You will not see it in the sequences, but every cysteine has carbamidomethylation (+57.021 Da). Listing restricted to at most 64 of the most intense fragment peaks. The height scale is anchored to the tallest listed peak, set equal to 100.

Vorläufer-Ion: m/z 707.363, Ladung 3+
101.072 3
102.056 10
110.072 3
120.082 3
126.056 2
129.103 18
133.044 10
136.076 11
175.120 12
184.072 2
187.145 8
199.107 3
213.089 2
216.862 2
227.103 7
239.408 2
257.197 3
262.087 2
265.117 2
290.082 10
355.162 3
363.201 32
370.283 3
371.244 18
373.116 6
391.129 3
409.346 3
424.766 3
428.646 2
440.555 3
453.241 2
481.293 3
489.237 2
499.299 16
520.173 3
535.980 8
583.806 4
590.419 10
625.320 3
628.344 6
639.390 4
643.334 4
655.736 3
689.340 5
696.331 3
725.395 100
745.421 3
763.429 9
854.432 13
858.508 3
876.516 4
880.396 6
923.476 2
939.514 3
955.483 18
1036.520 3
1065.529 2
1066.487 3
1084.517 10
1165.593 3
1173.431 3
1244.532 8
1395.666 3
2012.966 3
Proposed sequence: KKLEYTICETEPEQPVR
How sure: firm
PTMs: only the fixed ones | Monoisotopic mass: 2119.0620 Da | Explained intensity: 76% | From protein: MAX gene-associated protein (MGA, Q8IWI9) | Organism: Homo sapiens | Residues whose order the peaks leave open: E4-T6, P15-V16
Fragment assignments:
725.40	y6
363.20	y6^2+
955.48	y8
371.24	y3
129.10	b2^2+
499.30	y4
854.43	y7
175.12	y1
136.08	Imm-Y
102.06	Imm-E
133.04	Imm-C(cam)
290.08	internal CE
1084.52	y9
763.43	b6
227.10	internal EP
373.12	internal CET-H2O
628.34	y5
689.34	b11-H2O^2+
876.52	b7
355.16	internal PEQ
391.13	internal CET
199.11	internal EP-CO
745.42	b6-H2O
1395.67	b11
520.17	internal CETE
625.32	b10-NH3^2+
1165.59	b9
858.51	b7-H2O
101.07	Imm-Q
257.20	b2
370.28	b3
262.09	internal CE-CO
265.12	internal YT

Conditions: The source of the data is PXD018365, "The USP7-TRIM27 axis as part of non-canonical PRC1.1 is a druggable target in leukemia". The sample is from Homo sapiens. Recorded for this sample: strain: K562; genotype: expressing GFP-RING1B; treatment: vehicle (DMSO); extract: GFP-Trap pull-down. Protease for the digest: trypsin. Instrument used: Q Exactive. Fragmentation used: HCD.